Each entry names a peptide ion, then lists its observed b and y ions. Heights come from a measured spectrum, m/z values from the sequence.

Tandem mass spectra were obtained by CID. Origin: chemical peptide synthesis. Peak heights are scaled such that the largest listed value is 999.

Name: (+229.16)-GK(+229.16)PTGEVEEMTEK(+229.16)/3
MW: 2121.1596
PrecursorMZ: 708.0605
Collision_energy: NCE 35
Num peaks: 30
322.728 50 b2^2
376.276 410 y1
421.779 40 b4^2
433.728 10 y5^2
450.289 60 b5^2
505.318 280 y2
514.811 669 b6^2
564.345 320 b7^2
606.366 410 y3
628.866 759 b8^2
640.816 20 y9^2
644.450 80 b2
691.340 50 y10^2
693.387 999 b9^2
737.406 290 y4
739.866 60 y11^2
741.502 10 b3
758.908 340 b10^2
809.432 170 b11^2
842.550 20 b4
866.449 290 y5
873.953 240 b12^2
918.495 20 y12^2
995.492 150 y6
1028.614 50 b6
1094.560 90 y7
1127.682 30 b7
1256.725 40 b8
1280.624 20 y9
1385.768 10 b9

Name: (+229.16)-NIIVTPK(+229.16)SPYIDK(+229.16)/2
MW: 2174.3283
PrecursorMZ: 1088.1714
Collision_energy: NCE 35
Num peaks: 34
344.213 190 b1
376.276 360 y1
457.297 320 b2
491.303 50 y2
570.381 539 b3
604.387 30 y3
612.908 10 b7^2
654.900 10 y7^2
669.450 669 b4
703.426 200 y8^2
704.950 10 b9^2
753.950 160 y9^2
767.450 20 y4
770.497 539 b5
786.482 80 b10^2
803.484 70 y10^2
843.024 40 b11^2
860.026 120 y11^2
864.503 280 y5
900.537 500 b12^2
916.568 80 y12^2
951.535 190 y6
1224.808 120 b7
1308.793 40 y7
1311.840 150 b8
1405.846 999 y8
1408.893 10 b9
1506.893 549 y9
1571.956 40 b10
1605.962 220 y10
1685.040 50 b11
1719.046 150 y11
1800.067 300 b12
1832.130 30 y12

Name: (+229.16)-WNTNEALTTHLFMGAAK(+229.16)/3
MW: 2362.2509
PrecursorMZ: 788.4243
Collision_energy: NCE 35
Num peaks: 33
376.276 303 y1
416.250 30 b1
447.313 212 y2
483.786 30 y7^2
518.350 151 y3
530.292 91 b2
552.315 91 y8^2
575.371 696 y4
602.839 91 y9^2
631.340 61 b3
653.363 121 y10^2
699.354 575 b10^2
706.412 575 y5
709.905 91 y11^2
745.383 333 b4
755.896 787 b11^2
829.430 999 b12^2
853.480 908 y6
874.426 121 b5
894.951 515 b13^2
917.490 61 y15^2
923.461 363 b14^2
945.463 182 b6
958.980 151 b15^2
966.564 394 y7
974.512 61 y16^2
994.499 272 b16^2
1058.547 151 b7
1103.623 424 y8
1159.594 91 b8
1204.671 30 y9
1260.642 151 b9
1418.803 30 y11

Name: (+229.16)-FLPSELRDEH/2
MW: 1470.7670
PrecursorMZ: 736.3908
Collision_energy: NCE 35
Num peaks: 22
285.119 10 y2
377.239 509 b1
400.146 30 y3
490.323 639 b2
491.733 60 y8^2
536.821 140 b7^2
548.275 10 y9^2
556.247 30 y4
587.375 20 b3
594.335 719 b8^2
658.856 929 b9^2
669.331 759 y5
674.407 50 b4
798.374 30 y6
803.450 729 b5
885.406 40 y7
916.534 70 b6
982.459 999 y8
1072.635 40 b7
1095.543 310 y9
1187.662 60 b8
1316.705 120 b9

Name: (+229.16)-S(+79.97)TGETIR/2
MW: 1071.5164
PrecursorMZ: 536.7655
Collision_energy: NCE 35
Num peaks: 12
175.119 450 y1
288.203 230 y2
389.251 999 y3
397.169 500 b1
498.216 310 b2
518.293 589 y4
555.238 110 b3
575.315 310 y5
676.362 859 y6
684.280 699 b4
785.328 80 b5
898.412 120 b6

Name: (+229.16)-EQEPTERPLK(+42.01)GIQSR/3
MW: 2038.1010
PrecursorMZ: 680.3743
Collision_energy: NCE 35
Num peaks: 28
359.213 80 b1
390.210 10 y3
470.782 30 y8^2
487.271 90 b2
503.294 20 y4
548.833 130 y9^2
550.283 140 b7^2
560.315 100 y5
598.809 10 b8^2
613.354 20 y10^2
616.314 460 b3
655.351 50 b9^2
663.878 50 y11^2
712.404 999 y12^2
713.367 160 b4
730.421 80 y6
740.404 70 b10^2
768.915 120 b11^2
776.926 40 y13^2
814.414 40 b5
825.457 120 b12^2
840.955 170 y14^2
843.505 20 y7
889.486 210 b13^2
933.002 140 b14^2
940.557 410 y8
943.457 260 b6
1309.695 20 b9

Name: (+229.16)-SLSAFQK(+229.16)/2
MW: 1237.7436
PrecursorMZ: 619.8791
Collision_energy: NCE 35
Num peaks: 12
317.202 255 b1
376.276 999 y1
430.286 255 b2
504.334 319 y2
517.318 425 b3
588.355 978 b4
651.403 659 y3
722.440 510 y4
735.424 319 b5
809.472 617 y5
863.482 361 b6
922.556 383 y6

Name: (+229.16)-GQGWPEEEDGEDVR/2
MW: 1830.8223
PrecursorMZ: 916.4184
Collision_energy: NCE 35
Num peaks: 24
274.187 509 y2
287.192 20 b1
389.214 70 y3
415.250 100 b2
472.272 170 b3
575.278 709 y5
587.747 20 y10^2
658.351 589 b4
690.305 140 y6
755.404 30 b5
773.326 30 y13^2
819.348 120 y7
884.446 440 b6
948.391 130 y8
1013.489 160 b7
1077.433 20 y9
1142.532 180 b8
1174.486 589 y10
1257.558 939 b9
1360.565 60 y11
1417.587 70 y12
1443.623 80 b11
1558.650 999 b12
1657.718 50 b13

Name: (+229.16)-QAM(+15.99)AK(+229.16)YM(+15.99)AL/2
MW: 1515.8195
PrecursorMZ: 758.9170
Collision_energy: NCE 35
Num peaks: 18
358.229 240 b1
429.266 130 b2
471.270 80 y6^2
502.802 250 b5^2
513.238 50 y4
576.301 90 b3
580.306 20 y8^2
584.333 420 b6^2
647.338 110 b4
657.851 529 b7^2
693.370 999 b8^2
870.496 80 y5
941.533 100 y6
1004.596 60 b5
1088.568 60 y7
1159.605 150 y8
1167.660 30 b6
1314.695 20 b7